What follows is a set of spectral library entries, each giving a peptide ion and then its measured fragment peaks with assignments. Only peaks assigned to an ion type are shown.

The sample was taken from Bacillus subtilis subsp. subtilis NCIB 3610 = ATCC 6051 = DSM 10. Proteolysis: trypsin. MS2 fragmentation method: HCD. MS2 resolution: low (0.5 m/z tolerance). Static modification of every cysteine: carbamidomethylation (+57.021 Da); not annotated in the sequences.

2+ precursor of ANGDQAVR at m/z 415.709
[225.12,4%] "b3-H2O"
[226.08,9%] "b3-NH3"
[243.14,4%] "b3"
[257.13,6%] "y2-NH3"
[274.17,20%] "y2"
[328.16,4%] "y3-NH3"
[340.06,4%] "b4-H2O"
[345.25,51%] "y3"
[456.15,20%] "y4-NH3"
[457.05,5%] "y4-NH3 isotope"
[473.20,59%] "y4"
[474.20,14%] "y4 isotope"
[588.30,20%] "y5"
[645.20,100%] "y6"
[646.20,22%] "y6 isotope"
[742.40,21%] "y7-NH3"
[759.25,9%] "y7"
Reliability: secure, 99%

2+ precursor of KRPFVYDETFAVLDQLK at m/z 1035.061
[242.21,13%] "y2-H2O"
[260.11,63%] "y2"
[268.20,63%] "b2-NH3"
[285.19,61%] "b2"
[370.20,46%] "y3-H2O"
[388.16,70%] "y3"
[389.11,11%] "y3 isotope"
[486.16,12%] "y4-NH3"
[503.22,72%] "y4"
[529.24,13%] "b4"
[600.27,14%] "a5"
[628.43,37%] "b5"
[677.92,98%] "b11++"
[715.42,32%] "y6"
[727.42,81%] "b12++"
[783.97,26%] "b13++"
[786.34,29%] "y7"
[791.35,16%] "b6"
[841.55,69%] "b14++"
[906.30,100%] "b7"
[933.37,10%] "y8"
[971.03,17%] "y16++"
[1136.41,13%] "b9"
[1163.55,27%] "y10"
Reliability: secure, 99%

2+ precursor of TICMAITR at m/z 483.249
[215.22,8%] "b2"
[259.09,3%] "y2-NH3"
[276.20,4%] "y2"
[372.26,1%] "y3-NH3"
[375.15,4%] "b3"
[376.31,8%] "y6++"
[389.27,6%] "y3"
[460.26,20%] "y4"
[461.21,3%] "y4 isotope"
[591.28,22%] "y5"
[592.36,3%] "y5 isotope"
[751.49,100%] "y6"
Reliability: secure, 99%